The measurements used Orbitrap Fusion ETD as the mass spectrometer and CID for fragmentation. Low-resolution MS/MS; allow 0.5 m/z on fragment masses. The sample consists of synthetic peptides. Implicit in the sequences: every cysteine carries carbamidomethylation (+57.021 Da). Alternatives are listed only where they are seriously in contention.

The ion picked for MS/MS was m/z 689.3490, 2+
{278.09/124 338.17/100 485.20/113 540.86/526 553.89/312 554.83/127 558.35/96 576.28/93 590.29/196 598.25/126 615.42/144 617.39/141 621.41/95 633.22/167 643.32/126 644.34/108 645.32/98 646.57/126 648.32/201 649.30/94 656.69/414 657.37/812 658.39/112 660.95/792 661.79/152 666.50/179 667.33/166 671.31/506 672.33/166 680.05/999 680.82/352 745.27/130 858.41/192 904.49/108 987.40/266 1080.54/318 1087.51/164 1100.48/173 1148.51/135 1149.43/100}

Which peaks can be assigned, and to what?
338.17	y2 +YR
485.20	y3 +F
598.25	y4 +L
745.27	y5 +M(+15.99)
858.41	y6 +L
987.40	y7 +E
1100.48	y8 +I
278.09	b2 +YN
633.22	b5 +IEL
680.05	parent-H2O++

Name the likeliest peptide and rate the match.
YNIELM(+15.99)LFYR
Probability correct: 99%
Runners-up: none in contention

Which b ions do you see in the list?
b2 and b5.

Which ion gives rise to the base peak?
What appears at m/z 680.05 is parent-H2O++, namely the whole peptide after loss of water.

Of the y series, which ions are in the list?
y2, y3, y4, y5, y6, y7 and y8.